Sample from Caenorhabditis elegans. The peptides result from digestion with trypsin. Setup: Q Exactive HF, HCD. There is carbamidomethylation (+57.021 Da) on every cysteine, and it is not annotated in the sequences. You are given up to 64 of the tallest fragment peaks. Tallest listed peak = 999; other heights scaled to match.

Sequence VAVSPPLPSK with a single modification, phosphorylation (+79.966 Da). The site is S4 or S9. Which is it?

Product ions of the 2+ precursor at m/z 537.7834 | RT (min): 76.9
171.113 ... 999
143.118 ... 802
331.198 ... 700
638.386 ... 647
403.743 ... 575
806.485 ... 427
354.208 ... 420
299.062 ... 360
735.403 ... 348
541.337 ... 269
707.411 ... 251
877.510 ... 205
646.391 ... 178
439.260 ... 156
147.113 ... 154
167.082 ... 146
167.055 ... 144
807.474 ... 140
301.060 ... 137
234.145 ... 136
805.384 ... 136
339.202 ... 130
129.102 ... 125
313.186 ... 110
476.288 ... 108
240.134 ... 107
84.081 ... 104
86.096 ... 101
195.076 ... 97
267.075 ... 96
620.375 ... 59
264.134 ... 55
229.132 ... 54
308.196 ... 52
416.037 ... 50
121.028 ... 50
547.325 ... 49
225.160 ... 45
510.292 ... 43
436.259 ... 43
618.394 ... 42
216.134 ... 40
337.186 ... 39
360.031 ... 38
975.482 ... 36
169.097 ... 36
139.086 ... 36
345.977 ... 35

Agreement with y_3 at 331.198, y_5 at 541.337 and y_6 at 638.386 is found for S4 but not for S9. Answer: S4 (VAVS(ph)PPLPSK).

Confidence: near certain, 99%
What each peak is:
m/z 84.081: Imm-K-NH3
m/z 86.096: Imm-L/I
m/z 129.102: y_1-H2O
m/z 143.118: a_2
m/z 147.113: y_1
m/z 171.113: b_2
m/z 216.134: y_2-H2O
m/z 234.145: y_2
m/z 267.075: int VS(ph)
m/z 308.196: int PPL
m/z 313.186: y_3-H2O
m/z 331.198: y_3
m/z 339.202: b_4-H3PO4
m/z 354.208: y_7-H3PO4++
m/z 403.743: y_8-H3PO4++
m/z 436.259: b_5-H3PO4
m/z 439.260: y_9-H3PO4++
m/z 541.337: y_5
m/z 620.375: y_6-H2O
m/z 638.386: y_6
m/z 646.391: b_7-H3PO4
m/z 707.411: y_7-H3PO4
m/z 805.384: y_7
m/z 877.510: y_9-H3PO4
m/z 975.482: y_9